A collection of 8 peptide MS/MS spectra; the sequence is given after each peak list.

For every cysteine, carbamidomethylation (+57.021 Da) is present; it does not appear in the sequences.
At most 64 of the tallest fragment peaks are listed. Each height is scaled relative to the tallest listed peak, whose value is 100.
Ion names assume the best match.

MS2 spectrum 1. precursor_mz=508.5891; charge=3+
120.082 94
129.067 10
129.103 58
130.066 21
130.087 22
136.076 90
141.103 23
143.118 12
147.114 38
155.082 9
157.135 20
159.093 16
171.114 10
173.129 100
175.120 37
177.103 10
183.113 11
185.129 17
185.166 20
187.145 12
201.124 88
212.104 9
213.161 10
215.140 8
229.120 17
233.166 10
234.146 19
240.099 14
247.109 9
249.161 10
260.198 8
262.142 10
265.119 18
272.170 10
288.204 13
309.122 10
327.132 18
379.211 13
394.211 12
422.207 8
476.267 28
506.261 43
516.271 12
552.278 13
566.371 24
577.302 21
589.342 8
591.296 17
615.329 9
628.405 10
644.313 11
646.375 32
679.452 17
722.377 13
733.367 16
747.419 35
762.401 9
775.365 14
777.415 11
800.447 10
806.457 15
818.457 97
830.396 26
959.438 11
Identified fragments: 147.114 y1 +K; 260.198 y2 +I; 615.329 y5 +SMH; 762.401 y6 +F; 552.278 y9^2 +FGH; 129.103 y1-18; 130.087 y1-17; 120.082 Imm-F; 136.076 Imm-Y
Plausible peptides: {"GSYLFGHFSMHIK": "highly likely"}
Neutral mass: 1522.745 Da

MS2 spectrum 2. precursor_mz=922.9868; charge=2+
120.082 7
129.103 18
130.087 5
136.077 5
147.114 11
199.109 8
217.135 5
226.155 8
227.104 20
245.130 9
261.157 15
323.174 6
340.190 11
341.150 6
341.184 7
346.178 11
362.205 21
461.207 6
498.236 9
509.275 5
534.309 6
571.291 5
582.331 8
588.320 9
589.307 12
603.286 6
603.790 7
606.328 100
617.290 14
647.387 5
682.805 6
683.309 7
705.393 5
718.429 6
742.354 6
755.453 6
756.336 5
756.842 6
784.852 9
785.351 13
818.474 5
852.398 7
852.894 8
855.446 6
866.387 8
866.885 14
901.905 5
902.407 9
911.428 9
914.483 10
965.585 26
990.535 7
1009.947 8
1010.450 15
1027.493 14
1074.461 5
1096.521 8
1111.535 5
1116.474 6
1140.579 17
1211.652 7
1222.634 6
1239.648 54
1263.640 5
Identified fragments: 147.114 y1 +K; 261.157 y2 +N; 362.205 y3 +T; 509.275 y4 +F; 606.328 y5 +P; 705.393 y6 +V; 818.474 y7 +L; 990.535 y9 +GD; 1263.640 y11 +CL; 226.155 b2 +KP; 341.184 b3 +D; 582.331 b5 +QL; 742.354 b6 +C; 855.446 b7 +L; 1027.493 b9 +GD; 1140.579 b10 +L; 1239.648 b11 +V; 129.103 y1-18; 130.087 y1-17; 588.320 y5-18; 589.307 y5-17; 323.174 b3-18; 1222.634 b11-17; 1211.652 a11; 914.483 precursor-17^2; 217.135 int. PF-28; 245.130 int. PF; 341.150 int. PDQ; 346.178 int. PFT; 120.082 Imm-F
Plausible peptides: {"KPDQLCLGDLVPFTNK": "almost certain"}
Neutral mass: 1843.959 Da

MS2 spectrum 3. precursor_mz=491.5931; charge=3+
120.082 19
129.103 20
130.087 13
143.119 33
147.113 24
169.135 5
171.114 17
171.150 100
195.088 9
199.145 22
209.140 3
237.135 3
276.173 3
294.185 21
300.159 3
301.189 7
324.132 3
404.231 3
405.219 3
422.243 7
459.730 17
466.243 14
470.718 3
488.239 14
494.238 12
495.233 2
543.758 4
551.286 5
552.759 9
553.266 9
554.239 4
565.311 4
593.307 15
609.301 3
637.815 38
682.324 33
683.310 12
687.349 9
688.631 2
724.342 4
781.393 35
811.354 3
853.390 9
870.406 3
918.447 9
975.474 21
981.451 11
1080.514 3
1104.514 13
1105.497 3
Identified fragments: 147.113 y1 +K; 294.185 y2 +F; 422.243 y3 +Q; 551.286 y4 +E; 682.324 y5 +M; 781.393 y6 +V; 918.447 y7 +H; 459.730 y7^2; 975.474 y8 +G; 488.239 y8^2; 1104.514 y9 +E; 552.759 y9^2; 609.301 y10^2 +L; 637.815 y11^2 +G; 687.349 y12^2 +V; 199.145 b2 +VV; 129.103 y1-18; 130.087 y1-17; 276.173 y2-18; 404.231 y3-18; 405.219 y3-17; 543.758 y9-18^2; 171.150 a2; 143.119 int. GL-28; 171.114 int. GL; 195.088 int. GH; 209.140 int. HV-28; 237.135 int. HV; 324.132 int. EGH; 120.082 Imm-F; 553.266 y9^2 isotope
Plausible peptides: {"VVGLEGHVMEQFK": "almost certain"}
Neutral mass: 1471.757 Da

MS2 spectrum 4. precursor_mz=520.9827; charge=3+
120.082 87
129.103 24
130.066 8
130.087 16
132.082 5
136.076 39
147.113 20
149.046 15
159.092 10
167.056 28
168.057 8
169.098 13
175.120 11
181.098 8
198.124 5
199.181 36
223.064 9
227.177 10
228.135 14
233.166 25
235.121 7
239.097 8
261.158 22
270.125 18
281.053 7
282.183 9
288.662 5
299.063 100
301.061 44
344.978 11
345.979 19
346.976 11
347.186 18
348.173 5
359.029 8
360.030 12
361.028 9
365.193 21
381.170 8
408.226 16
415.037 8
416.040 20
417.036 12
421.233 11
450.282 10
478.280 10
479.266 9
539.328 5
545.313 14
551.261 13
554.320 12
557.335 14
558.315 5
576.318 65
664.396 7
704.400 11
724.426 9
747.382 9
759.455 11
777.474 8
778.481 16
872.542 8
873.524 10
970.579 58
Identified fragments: 147.113 y1 +K; 261.158 y3 +GG; 408.226 y4 +F; 479.266 y5 +A; 576.318 y6 +P; 288.662 y6^2; 873.524 y9 +ALL; 970.579 y10 +P; 554.320 y11^2 +H; 724.426 y14^2 +LNI; 227.177 b2 +IL; 759.455 b7; 872.542 b8 +L; 129.103 y1-18; 130.087 y1-17; 199.181 a2; 282.183 int. PAL; 365.193 int. NIH; 478.280 int. LNIH; 120.082 Imm-F
Plausible peptides: {"ILNIHPALLPAFGGK": "almost certain"}
Neutral mass: 1559.926 Da

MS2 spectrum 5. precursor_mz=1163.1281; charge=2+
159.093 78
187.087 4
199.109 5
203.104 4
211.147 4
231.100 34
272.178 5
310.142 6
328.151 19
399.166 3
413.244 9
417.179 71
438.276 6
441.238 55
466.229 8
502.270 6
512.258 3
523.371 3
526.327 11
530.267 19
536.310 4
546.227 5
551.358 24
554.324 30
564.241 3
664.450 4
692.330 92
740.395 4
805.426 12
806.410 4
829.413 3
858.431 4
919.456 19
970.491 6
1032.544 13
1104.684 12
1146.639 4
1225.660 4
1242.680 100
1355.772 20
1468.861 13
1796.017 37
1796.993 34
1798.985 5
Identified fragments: 466.229 y4; 692.330 y6 +PE; 805.426 y7 +I; 919.456 y8 +N; 1032.544 y9 +I; 1242.680 y11 +PI; 1355.772 y12 +I; 1468.861 y13 +I; 1796.017 y16 +PTE; 231.100 b2 +TE; 417.179 b3 +W; 530.267 b4 +L; 970.491 b8; 1225.660 y11-17; 399.166 b3-18; 512.258 b4-18; 203.104 a2; 502.270 a4; 199.109 int. PT; 211.147 int. LP; 310.142 int. PTE-18; 328.151 int. PTE; 438.276 int. PIIN; 441.238 int. LPTE; 546.227 int. PEFGD; 551.358 int. PIINI; 554.324 int. PTEII; 159.093 Imm-W
Plausible peptides: {"TEWLPTEIIPIINIPEFGDK": "almost certain"}
Neutral mass: 2324.242 Da

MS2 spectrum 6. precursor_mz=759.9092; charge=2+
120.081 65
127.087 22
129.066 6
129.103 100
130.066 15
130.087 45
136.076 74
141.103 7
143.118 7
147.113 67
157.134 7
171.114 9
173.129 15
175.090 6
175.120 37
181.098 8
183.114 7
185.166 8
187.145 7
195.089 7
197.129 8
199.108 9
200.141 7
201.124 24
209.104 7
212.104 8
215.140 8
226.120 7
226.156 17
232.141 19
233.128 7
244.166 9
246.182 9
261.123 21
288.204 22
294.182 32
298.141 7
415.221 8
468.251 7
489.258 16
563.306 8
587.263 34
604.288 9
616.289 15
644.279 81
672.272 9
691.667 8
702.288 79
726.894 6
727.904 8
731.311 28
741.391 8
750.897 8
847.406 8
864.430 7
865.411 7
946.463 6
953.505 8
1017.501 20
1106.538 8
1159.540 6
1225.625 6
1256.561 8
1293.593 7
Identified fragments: 147.113 y1 +K; 294.182 y2 +F; 946.463 y8; 1017.501 y9 +A; 226.156 b2 +KP; 864.430 b8; 1225.625 b11 +VYV; 129.103 y1-18; 130.087 y1-17; 953.505 y9-64; 847.406 b8-17; 727.904 precursor-64^2; 750.897 precursor-18^2; 120.081 Imm-F; 136.076 Imm-Y
Plausible peptides: {"KPYIASM(+15.99)GVYVFK": "almost certain"}
Neutral mass: 1517.804 Da

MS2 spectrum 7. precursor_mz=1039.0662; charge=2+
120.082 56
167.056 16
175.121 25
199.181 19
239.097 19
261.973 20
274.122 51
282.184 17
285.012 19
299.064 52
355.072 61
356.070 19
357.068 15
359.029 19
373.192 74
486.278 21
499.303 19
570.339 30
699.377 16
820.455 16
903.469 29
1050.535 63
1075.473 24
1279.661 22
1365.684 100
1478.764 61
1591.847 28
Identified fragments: 175.121 y1 +R; 499.303 y4 +PNL; 570.339 y5 +A; 699.377 y6 +E; 903.469 y8 +GF; 1050.535 y9 +F; 1365.684 y12 +SDI; 1478.764 y13 +I; 1591.847 y14 +L; 274.122 b2 +LC; 373.192 b3 +V; 486.278 b4 +L; 120.082 Imm-F
Plausible peptides: {"LCVLLISDIFGFEAPNLR": "almost certain"}
Neutral mass: 2076.118 Da

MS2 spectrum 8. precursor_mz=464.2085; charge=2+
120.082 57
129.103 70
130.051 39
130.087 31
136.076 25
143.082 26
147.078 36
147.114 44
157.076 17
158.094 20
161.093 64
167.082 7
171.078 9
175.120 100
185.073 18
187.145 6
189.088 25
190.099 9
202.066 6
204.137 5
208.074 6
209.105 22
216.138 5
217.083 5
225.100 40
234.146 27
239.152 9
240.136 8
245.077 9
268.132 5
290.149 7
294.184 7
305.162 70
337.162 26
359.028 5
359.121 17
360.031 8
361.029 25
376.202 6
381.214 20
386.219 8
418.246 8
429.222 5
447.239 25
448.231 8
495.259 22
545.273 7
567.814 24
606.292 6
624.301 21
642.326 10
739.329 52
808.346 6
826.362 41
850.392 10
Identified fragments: 147.114 y1 +K; 234.146 y2 +S; 381.214 y3 +F; 495.259 y4 +N; 624.301 y5 +E; 739.329 y6 +D; 826.362 y7 +S; 189.088 b2 +TS; 129.103 y1-18; 130.087 y1-17; 216.138 y2-18; 606.292 y5-18; 808.346 y7-18; 171.078 b2-18; 161.093 a2; 359.121 int. DEN; 120.082 Imm-F
Plausible peptides: {"TSDENFSK": "almost certain"}
Neutral mass: 926.402 Da

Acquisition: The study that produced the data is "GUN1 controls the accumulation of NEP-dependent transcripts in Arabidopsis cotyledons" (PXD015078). Organism: Arabidopsis thaliana. Protease for the digest: trypsin. Data were collected on Q Exactive.